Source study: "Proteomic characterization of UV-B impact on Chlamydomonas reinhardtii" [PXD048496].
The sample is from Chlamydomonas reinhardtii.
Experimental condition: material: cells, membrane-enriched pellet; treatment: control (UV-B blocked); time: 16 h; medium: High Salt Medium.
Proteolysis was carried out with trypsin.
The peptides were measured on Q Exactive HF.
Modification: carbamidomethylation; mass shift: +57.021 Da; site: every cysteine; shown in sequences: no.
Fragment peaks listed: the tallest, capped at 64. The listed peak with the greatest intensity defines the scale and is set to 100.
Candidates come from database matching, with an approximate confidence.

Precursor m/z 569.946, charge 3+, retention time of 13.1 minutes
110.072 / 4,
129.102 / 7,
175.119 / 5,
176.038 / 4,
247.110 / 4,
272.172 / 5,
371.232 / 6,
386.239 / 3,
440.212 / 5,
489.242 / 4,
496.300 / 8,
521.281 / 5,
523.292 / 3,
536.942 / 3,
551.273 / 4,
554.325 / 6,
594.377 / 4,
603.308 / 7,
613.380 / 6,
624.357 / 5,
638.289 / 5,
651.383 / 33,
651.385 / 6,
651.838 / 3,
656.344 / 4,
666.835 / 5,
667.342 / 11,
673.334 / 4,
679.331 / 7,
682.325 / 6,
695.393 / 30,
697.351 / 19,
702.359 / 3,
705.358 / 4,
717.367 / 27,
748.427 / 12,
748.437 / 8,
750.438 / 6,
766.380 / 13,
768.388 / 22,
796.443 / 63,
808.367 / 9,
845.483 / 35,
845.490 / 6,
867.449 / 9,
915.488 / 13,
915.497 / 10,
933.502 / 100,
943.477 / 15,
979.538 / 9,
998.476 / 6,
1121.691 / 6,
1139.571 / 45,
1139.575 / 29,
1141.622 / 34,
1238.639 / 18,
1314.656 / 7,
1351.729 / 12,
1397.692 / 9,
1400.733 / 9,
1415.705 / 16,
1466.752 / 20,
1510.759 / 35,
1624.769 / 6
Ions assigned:
y1 175.119
y4 496.300
y5 624.357
y6 695.393
y7 796.443
y8 933.502
y13++ 717.367
b1 176.038
y8-H2O 915.488
y12-H2O 1314.656
y13-H2O 1415.705
a2 247.110
immonium H 110.072
First choice: [Formyl]-M[Oxidation]VTGDNIHTAQHIAR
Confidence: 90%
Modified residues: formylation on the N-terminus and oxidation on M1; Theoretical neutral mass: 1706.8159 Da; Share of listed intensity explained: 34%; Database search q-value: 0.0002; Neutral mass: 1706.816 Da; Residues whose order the peaks leave open: T3-I7, H12-A14